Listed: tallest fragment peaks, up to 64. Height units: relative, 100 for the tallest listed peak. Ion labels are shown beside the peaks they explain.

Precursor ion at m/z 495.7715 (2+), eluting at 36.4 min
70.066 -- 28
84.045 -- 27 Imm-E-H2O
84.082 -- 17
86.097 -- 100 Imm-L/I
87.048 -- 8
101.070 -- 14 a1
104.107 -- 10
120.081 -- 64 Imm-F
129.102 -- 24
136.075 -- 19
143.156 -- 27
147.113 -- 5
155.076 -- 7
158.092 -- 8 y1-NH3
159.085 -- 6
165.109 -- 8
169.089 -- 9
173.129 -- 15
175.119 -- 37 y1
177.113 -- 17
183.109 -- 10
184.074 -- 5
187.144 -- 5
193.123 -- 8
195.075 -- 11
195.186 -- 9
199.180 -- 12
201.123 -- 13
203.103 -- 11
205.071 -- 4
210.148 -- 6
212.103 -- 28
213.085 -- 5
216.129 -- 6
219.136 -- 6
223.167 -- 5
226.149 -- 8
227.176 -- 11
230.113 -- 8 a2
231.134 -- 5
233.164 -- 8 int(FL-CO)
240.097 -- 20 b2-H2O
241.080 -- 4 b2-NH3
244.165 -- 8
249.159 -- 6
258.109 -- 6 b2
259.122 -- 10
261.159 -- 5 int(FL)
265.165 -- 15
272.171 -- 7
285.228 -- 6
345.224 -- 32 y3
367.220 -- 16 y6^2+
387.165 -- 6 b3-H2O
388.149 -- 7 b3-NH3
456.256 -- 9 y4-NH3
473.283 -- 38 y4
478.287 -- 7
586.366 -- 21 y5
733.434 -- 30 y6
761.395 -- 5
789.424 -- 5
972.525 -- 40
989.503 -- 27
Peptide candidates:
#1 QEFLQGLR	very strong, 99%
Formula: C44H71N13O13 | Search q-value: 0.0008 | Protein match: glutamate-1-semialdehyde 2,1-aminomutase (LOC112278364, A0A2K1IAM0) | Location: 277-284 | Precursor neutral mass: 989.528 Da | Stretches of unproven order: Q1-E2, G6-L7

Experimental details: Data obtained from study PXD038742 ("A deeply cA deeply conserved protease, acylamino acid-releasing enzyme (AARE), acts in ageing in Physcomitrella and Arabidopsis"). Conditions of this sample: organism: Physcomitrella patens. Proteolysis was carried out with trypsin. Acquisition instrument: Q Exactive.